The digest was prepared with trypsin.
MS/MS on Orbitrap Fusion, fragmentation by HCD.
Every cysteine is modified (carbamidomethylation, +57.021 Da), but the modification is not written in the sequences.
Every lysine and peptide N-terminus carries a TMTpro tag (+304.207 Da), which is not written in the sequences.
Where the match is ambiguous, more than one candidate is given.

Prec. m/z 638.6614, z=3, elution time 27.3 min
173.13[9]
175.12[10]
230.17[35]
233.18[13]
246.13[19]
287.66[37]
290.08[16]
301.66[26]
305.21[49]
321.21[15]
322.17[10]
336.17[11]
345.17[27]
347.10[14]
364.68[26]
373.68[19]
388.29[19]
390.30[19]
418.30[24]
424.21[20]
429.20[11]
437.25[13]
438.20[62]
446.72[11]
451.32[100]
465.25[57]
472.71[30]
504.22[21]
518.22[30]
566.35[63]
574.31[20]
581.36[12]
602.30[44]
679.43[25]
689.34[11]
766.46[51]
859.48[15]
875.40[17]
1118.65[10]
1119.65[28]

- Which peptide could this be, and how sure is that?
  CHSGECISLDK
Posterior probability: 99%

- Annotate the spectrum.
  y1	451.32
y2	566.35
y3	679.43
y4	766.46
b1	465.25
b2	602.30
b2(2+)	301.66
b3	689.34
b3(2+)	345.17
b4(2+)	373.68
b5	875.40
b5(2+)	438.20
b6(2+)	518.22
b3-18(2+)	336.17
b4-18(2+)	364.68
b5-18(2+)	429.20
a1	437.25
a2	574.31
EC internal	290.08
GEC internal	347.10
intact tag	305.21

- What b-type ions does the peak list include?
  b1, b2, b3, b4, b5 and b6.

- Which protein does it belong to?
  Low-density lipoprotein receptor (Ldlr, P35952), residues 285 to 295.